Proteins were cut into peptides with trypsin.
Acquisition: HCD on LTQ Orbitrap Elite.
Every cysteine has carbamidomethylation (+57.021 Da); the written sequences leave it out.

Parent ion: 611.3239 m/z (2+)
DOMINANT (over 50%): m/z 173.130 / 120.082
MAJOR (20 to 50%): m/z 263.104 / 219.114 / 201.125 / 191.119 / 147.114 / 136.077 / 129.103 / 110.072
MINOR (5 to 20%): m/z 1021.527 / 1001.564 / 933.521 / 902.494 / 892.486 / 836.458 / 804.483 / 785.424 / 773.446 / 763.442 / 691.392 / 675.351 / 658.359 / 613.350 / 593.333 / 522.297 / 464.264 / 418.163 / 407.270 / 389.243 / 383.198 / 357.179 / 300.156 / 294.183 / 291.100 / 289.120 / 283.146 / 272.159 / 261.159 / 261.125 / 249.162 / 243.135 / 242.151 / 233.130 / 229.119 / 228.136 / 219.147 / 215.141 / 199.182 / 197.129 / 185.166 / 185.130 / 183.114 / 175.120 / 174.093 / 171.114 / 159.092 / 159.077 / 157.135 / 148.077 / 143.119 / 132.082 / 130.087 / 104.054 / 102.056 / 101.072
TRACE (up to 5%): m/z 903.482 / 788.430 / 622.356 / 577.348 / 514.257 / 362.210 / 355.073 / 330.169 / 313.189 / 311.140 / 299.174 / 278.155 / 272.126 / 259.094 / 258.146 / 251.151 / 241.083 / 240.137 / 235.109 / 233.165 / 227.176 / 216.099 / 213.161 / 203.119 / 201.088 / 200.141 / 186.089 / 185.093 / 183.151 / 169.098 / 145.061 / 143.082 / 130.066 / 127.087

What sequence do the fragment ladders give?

For precursor m/z 611.3239 and charge 2+: neutral mass 1220.633 Da.

For the y series, read from the C-terminus and start from water plus a proton (19.018):
y1 147.114: +128.096 = K
y2 294.183: +147.069 = F
y3 407.270: +113.087 = L/I
y4 522.297: +115.027 = D
y5 593.333: +71.036 = A
y7 763.442: +170.109 = a mass that would fit A + V, or G + L/I
y8 892.486: +129.044 = E
y9 1021.527: +129.041 = E
The gap from the last y ion to the whole peptide (MH+) is 200.11, which corresponds to a mass that would fit L/I + S, or T + V

b-ion ladder, read starting at the N-terminus, from a single proton (1.007):
b2 201.125: +200.118 = a mass that would fit L/I + S, or T + V
b3 330.169: +129.044 = E

What the steps support is [200.118 Da]EE[170.109 Da]ADLFK; they leave the rest open. Any L could be I.

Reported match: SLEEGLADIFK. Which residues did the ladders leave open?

The gap of 200.118 is SL, calculated 200.116.
The gap of 170.109 is GL, calculated 170.106.
Peptide mass: 1220.629 Da (calculated).

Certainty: almost certain
Peak labels: 147.114 is y1, 294.183 is y2, 407.270 is y3, 522.297 is y4, 593.333 is y5, 763.442 is y7, 892.486 is y8, 1021.527 is y9, 201.125 is b2, 330.169 is b3, 129.103 is y1-H2O, 130.087 is y1-NH3, 183.114 is b2-H2O, 173.130 is a2, 242.151 is int. GLA, 300.156 is int. EGL, 357.179 is int. GLAD, 102.056 is imm. E, 120.082 is imm. F
Further peaks fit a co-eluting peptide: FAVEAAEILEK, charge 2, m/z 610.34; its peaks: 219.114 is b2, 389.243 is y3, 773.446 is y7, 902.494 is y8, 1001.564 is y9